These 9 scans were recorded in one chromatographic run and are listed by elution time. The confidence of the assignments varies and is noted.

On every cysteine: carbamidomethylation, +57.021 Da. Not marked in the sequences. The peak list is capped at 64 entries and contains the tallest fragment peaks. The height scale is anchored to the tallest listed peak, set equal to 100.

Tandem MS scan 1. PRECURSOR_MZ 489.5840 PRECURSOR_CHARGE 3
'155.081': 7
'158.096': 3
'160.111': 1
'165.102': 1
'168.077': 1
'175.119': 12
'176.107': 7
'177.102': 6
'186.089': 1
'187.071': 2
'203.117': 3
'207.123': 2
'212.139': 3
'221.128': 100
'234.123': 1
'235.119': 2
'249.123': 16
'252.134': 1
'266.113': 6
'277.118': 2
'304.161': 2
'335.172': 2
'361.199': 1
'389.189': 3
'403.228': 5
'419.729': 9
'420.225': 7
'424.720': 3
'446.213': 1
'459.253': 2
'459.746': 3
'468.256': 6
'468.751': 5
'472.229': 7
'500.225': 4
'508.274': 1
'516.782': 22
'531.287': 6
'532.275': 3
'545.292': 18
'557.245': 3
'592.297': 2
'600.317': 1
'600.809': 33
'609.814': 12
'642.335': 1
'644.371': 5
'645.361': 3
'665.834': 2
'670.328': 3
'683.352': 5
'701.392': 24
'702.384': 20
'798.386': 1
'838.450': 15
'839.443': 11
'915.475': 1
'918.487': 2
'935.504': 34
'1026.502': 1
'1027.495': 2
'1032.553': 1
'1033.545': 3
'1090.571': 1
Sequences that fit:
1. TFQ[Deamidated]GPPHGIQVER (0.85)
2. TFQGPPHGIQ[Deamidated]VER (0.05)
Chemical formula: C65H99N19O20
Order taken from the database: none
Explained peaks (top candidate): 155.081 (internal-GP), 175.119 (y(1)), 187.071 (internal-Q[Deamidated]G), 207.123 (internal-PH-CO), 221.128 (a(2)), 235.119 (internal-PH), 249.123 (b(2)), 252.134 (internal-GPP), 277.118 (internal-FQ[Deamidated]), 304.161 (y(2)), 389.189 (internal-GPPH), 403.228 (y(3)), 419.729 (y(7)^2+), 459.253 (y(8)-H2O^2+), 459.746 (y(8)-NH3^2+), 468.256 (y(8)^2+), 508.274 (y(9)-NH3^2+), 516.782 (y(9)^2+), 531.287 (y(4)), 545.292 (y(10)^2+), 600.809 (y(11)-H2O^2+), 609.814 (y(11)^2+), 644.371 (y(5)), 683.352 (y(12)^2+), 701.392 (y(6)), 838.450 (y(7)), 935.504 (y(8)), 1032.553 (y(9))

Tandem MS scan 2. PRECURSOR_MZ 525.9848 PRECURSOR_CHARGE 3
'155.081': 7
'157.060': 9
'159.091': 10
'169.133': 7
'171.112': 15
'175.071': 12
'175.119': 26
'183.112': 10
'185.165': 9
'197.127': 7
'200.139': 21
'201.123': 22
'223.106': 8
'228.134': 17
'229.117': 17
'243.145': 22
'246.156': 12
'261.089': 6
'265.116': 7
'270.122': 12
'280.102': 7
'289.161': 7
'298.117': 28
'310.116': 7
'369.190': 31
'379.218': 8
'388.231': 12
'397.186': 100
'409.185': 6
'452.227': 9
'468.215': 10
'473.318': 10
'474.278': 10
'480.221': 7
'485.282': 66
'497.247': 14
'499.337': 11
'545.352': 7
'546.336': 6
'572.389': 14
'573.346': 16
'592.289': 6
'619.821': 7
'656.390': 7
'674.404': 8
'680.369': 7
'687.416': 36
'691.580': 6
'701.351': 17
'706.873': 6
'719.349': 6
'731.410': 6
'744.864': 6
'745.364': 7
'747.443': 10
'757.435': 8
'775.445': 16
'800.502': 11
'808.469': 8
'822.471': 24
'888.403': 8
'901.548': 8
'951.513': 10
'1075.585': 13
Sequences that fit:
1. RLFGVTTLDVVRAK at M+1 (0.99)
Chemical formula: C71H123N21O19
Order taken from the database: R1-G4, V11-K14
Explained peaks: 200.139 (y(2)-H2O), 201.123 (y(2)-NH3), 379.218 (b(7)-H2O^2+), 388.231 (b(7)^2+), 473.318 (y(4)), 474.278 (b(4)), 572.389 (y(5)), 573.346 (b(5)), 656.390 (b(6)-H2O), 674.404 (b(6)), 687.416 (y(6)), 757.435 (b(7)-H2O), 775.445 (b(7)), 800.502 (y(7)), 901.548 (y(8))

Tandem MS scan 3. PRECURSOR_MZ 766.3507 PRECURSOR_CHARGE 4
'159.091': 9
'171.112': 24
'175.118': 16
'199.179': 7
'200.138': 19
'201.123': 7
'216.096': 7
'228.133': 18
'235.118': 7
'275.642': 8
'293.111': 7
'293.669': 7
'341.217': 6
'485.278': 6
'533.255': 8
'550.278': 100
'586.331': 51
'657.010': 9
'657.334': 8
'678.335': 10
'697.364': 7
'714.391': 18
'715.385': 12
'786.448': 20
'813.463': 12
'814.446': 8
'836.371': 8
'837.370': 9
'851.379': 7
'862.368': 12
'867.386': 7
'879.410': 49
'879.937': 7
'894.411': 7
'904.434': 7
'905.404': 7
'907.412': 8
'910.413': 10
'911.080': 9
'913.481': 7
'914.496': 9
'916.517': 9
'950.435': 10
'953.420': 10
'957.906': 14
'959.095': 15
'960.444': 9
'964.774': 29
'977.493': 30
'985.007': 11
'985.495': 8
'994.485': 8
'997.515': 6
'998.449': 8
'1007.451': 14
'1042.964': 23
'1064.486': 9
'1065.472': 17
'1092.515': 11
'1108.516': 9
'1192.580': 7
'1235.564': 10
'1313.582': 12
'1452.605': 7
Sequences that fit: no confident match

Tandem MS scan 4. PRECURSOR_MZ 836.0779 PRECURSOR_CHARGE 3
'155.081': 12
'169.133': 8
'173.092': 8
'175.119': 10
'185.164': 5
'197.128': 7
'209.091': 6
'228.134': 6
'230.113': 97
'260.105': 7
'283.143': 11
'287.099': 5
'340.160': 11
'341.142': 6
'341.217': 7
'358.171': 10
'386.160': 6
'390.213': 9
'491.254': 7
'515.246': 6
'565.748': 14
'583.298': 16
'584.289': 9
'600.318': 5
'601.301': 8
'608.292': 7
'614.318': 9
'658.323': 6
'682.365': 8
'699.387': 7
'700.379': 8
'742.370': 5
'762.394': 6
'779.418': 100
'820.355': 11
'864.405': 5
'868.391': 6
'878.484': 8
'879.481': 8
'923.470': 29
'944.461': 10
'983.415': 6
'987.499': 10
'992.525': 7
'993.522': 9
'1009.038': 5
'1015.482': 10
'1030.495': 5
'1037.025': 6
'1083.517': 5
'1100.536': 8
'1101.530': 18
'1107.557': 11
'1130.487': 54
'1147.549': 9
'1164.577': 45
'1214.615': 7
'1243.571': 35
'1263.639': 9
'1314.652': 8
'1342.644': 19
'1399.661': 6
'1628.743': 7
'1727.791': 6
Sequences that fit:
1. FYTREGNFDLVGN[Deamidated]NVPVFFNR (0.60)
2. FYTREGNFDLVGNN[Deamidated]VPVFFNR (0.40)
Explained peaks (top candidate): 169.133 (internal-VP-CO), 175.119 (y(1)), 197.128 (internal-VP), 283.143 (a(2)), 287.099 (internal-GN[Deamidated]N), 340.160 (b(5)-H2O^2+), 390.213 (y(6)^2+), 565.748 (b(9)^2+), 583.298 (y(4)), 682.365 (y(5)), 762.394 (y(6)-NH3), 779.418 (y(6)), 864.405 (b(15)^2+), 868.391 (b(7)), 878.484 (y(7)), 879.481 (y(7) isotope), 992.525 (y(8)), 1100.536 (b(19)-H2O^2+), 1107.557 (y(9)), 1130.487 (b(9)), 1147.549 (y(10)-NH3), 1164.577 (y(10)), 1243.571 (b(10)), 1263.639 (y(11)), 1314.652 (a(11)), 1342.644 (b(11)), 1399.661 (b(12)), 1628.743 (b(14)), 1727.791 (b(15))

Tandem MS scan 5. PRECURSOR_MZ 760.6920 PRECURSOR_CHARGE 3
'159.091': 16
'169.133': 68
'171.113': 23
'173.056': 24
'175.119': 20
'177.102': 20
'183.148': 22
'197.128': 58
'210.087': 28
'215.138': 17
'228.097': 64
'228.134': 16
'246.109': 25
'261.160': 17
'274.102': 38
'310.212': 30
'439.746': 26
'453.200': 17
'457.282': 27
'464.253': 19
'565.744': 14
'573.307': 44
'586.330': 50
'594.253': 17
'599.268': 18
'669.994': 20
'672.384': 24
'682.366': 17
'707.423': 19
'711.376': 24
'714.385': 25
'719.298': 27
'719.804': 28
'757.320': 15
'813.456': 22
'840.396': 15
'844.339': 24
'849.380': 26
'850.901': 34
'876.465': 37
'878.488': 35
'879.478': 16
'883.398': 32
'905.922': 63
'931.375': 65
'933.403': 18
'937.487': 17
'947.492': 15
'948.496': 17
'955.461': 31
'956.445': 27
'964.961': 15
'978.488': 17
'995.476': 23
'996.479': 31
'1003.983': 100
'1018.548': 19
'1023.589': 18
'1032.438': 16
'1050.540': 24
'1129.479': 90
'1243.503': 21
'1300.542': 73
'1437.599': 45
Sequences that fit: no reliable match

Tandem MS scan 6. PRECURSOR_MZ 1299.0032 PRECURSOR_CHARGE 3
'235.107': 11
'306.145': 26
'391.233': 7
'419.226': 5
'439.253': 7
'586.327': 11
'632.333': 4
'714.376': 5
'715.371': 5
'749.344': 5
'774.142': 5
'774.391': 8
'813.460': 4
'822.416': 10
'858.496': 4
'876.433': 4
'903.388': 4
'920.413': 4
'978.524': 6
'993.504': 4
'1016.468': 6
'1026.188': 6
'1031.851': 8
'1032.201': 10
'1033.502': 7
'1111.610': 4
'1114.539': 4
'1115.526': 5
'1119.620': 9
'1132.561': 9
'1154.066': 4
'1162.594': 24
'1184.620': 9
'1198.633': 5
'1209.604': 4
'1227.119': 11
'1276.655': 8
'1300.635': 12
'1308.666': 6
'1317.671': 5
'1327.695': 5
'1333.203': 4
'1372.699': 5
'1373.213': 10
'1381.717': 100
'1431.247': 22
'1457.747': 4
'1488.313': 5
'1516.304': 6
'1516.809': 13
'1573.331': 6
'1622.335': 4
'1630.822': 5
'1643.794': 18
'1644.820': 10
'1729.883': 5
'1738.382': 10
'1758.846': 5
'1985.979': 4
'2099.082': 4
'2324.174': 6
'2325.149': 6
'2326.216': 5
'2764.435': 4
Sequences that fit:
1. YAAISQDNGLVPIVEPEILLDGEHNIDRTFEVAQK at M+1 (0.99)
Chemical formula: C173H273N45O57
Order taken from the database: Y1-A2, S5-Q6, P16-L20, G22-E23, H24-D27, R28-K35
Explained peaks: 235.107 (b(2)), 306.145 (b(3)), 391.233 (a(4)), 419.226 (b(4)), 439.253 (internal-PIVE), 749.344 (b(7)), 822.416 (y(14)^2+), 903.388 (b(9)-NH3), 920.413 (b(9)), 978.524 (y(8)), 1016.468 (b(10)-NH3), 1033.502 (b(10)), 1114.539 (b(11)-H2O), 1115.526 (b(11)-NH3), 1132.561 (b(11)), 1154.066 (y(20)-NH3^2+), 1162.594 (y(20)^2+), 1227.119 (y(21)^2+), 1276.655 (y(22)^2+), 1333.203 (y(23)^2+), 1372.699 (y(24)-H2O^2+), 1373.213 (y(24)-NH3^2+), 1381.717 (y(24)^2+), 1431.247 (y(25)^2+), 1457.747 (y(12)), 1516.304 (y(27)^2+), 1516.809 (y(27)^2+ isotope), 1573.331 (y(28)^2+), 1622.335 (y(29)-NH3^2+), 1630.822 (y(29)^2+), 1643.794 (y(14)), 1729.883 (y(31)-NH3^2+), 1738.382 (y(31)^2+), 1758.846 (y(15)), 2324.174 (y(20))

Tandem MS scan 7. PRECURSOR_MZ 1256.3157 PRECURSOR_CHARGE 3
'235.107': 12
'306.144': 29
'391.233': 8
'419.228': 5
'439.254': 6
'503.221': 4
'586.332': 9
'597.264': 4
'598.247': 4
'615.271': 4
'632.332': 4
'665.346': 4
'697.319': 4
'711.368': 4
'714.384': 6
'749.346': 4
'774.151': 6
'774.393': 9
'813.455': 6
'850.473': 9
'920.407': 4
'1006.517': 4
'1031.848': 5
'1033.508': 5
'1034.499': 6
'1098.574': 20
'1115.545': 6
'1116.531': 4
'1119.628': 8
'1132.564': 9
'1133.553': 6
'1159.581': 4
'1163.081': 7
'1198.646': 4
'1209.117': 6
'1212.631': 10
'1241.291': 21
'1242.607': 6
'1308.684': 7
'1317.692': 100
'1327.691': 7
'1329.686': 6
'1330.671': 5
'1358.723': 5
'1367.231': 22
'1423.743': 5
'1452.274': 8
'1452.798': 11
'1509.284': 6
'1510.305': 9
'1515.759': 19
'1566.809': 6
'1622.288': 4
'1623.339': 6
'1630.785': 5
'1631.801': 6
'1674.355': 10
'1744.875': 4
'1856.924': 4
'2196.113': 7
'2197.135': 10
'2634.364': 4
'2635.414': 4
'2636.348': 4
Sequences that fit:
1. YAAISQDNGLVPIVEPEILLDGEHNIDRTFEVAK at M+1 (0.99)
Chemical formula: C168H265N43O55
Order taken from the database: Y1-A2, S5-Q6, P12-I13, P16-I18, G22-E23, H24-D27, R28-K34
Explained peaks: 235.107 (b(2)), 306.144 (b(3)), 391.233 (a(4)), 419.228 (b(4)), 439.254 (internal-PIVE), 665.346 (y(11)^2+), 749.346 (b(7)), 850.473 (y(7)), 920.407 (b(9)), 1033.508 (b(10)), 1098.574 (y(19)^2+), 1115.545 (b(11)-NH3), 1132.564 (b(11)), 1163.081 (y(20)^2+), 1212.631 (y(21)^2+), 1308.684 (y(23)-H2O^2+), 1317.692 (y(23)^2+), 1329.686 (y(11)), 1358.723 (y(24)-NH3^2+), 1367.231 (y(24)^2+), 1423.743 (y(25)^2+), 1452.274 (y(26)^2+), 1509.284 (y(27)^2+), 1515.759 (y(13)), 1566.809 (y(28)^2+), 1630.785 (y(14)), 1631.801 (y(14) isotope), 1674.355 (y(30)^2+), 1856.924 (y(16)), 2196.113 (y(19)), 2197.135 (y(19) isotope), 2634.364 (y(23))

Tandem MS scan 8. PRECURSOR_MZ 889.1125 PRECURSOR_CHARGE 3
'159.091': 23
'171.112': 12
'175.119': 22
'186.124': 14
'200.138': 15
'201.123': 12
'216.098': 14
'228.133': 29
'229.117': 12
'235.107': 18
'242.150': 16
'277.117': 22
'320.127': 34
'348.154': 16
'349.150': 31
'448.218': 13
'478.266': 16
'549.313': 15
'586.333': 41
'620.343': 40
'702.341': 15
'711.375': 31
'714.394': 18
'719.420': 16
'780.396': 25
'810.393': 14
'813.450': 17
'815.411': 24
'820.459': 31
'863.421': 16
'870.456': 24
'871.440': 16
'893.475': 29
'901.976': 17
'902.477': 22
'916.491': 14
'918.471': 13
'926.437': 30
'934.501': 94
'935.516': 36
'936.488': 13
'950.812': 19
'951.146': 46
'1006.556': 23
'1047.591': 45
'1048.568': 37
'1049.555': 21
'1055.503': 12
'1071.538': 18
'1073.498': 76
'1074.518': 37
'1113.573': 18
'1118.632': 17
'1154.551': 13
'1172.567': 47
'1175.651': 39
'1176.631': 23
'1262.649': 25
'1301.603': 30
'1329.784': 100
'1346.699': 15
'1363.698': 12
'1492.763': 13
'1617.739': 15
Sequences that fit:
1. FEALAAHDAFVETSGAINTVAASLMK at M+1 (0.99)
Chemical formula: C118H186N30O38S
Order taken from the database: F1-E2, L4-A9, T13-S14, S23-K26
Explained peaks: 216.098 (internal-SGA), 242.150 (internal-GAI), 277.117 (b(2)), 348.154 (b(3)), 478.266 (y(4)), 549.313 (y(5)), 620.343 (y(6)), 719.420 (y(7)), 820.459 (y(8)), 916.491 (y(9)-H2O), 926.437 (b(9)), 934.501 (y(9)), 1047.591 (y(10)), 1055.503 (b(10)-H2O), 1073.498 (b(10)), 1118.632 (y(11)), 1154.551 (b(11)-H2O), 1172.567 (b(11)), 1175.651 (y(12)), 1301.603 (b(12)), 1346.699 (y(14)-NH3), 1363.698 (y(14)), 1492.763 (y(15)), 1617.739 (b(16))

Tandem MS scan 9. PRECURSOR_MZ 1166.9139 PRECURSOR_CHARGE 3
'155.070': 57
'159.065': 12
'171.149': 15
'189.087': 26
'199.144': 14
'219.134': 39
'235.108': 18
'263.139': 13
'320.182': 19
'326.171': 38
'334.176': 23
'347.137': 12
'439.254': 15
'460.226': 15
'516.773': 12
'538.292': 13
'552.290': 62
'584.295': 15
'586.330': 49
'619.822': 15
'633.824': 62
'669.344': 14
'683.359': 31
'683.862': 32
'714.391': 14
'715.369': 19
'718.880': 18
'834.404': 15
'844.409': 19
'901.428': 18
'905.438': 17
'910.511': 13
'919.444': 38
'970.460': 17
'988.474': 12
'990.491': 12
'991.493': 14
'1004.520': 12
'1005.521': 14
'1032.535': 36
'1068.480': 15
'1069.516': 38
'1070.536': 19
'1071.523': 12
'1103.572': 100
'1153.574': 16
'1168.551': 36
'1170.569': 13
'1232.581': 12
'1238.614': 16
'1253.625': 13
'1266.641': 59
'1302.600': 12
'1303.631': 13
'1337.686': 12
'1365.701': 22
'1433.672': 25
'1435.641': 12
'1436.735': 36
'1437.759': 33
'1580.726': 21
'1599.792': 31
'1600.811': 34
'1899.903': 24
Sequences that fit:
1. VVGEKDQYIAYVAYPLDLFEEGSVTNMFTSI (0.90)
Chemical formula: C161H240N34O51S
Order taken from the database: G3-Y8, P15-F28, S30-I31
Explained peaks: 171.149 (a(2)), 189.087 (internal-TS), 199.144 (b(2)), 219.134 (y(2)), 235.108 (internal-AY), 263.139 (internal-YV), 320.182 (y(3)), 326.171 (internal-PLD), 334.176 (internal-AYV), 347.137 (internal-TNM), 439.254 (internal-PLDL), 460.226 (b(8)^2+), 516.773 (b(9)^2+), 552.290 (b(10)^2+), 633.824 (b(11)^2+), 683.359 (b(12)^2+), 683.862 (b(12)^2+ isotope), 715.369 (internal-PLDLFE), 718.880 (b(13)^2+), 901.428 (b(8)-H2O), 919.444 (b(8)), 1032.535 (b(9)), 1103.572 (b(10)), 1266.641 (b(11)), 1365.701 (b(12)), 1436.735 (b(13)), 1599.792 (b(14)), 1899.903 (y(17))

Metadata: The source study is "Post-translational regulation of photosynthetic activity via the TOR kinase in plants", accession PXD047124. The origin of the sample is Nicotiana benthamiana. The study asks how TOR kinase regulates the chloroplast ppGpp synthase RSH3. Proteomic runs in Nicotiana benthamiana leaves test proximity labelling of proteins by TurboID-LST8 against a TurboID-YFP control (with or without co-expressed RSH3-GFP, 30 min or 2 h biotin). They also map phosphosites on immunoprecipitated RSH3 N-terminal region-GFP after TOR inhibition with AZD-8055 or a mock control. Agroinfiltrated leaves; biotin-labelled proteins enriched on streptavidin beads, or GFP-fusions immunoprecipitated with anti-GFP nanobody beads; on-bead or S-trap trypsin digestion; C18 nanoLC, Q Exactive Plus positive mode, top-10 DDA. Recorded for this sample: material: leaf; treatment: vehicle (DMSO). The protein sample was treated with trypsin for digestion. Fragmented by HCD.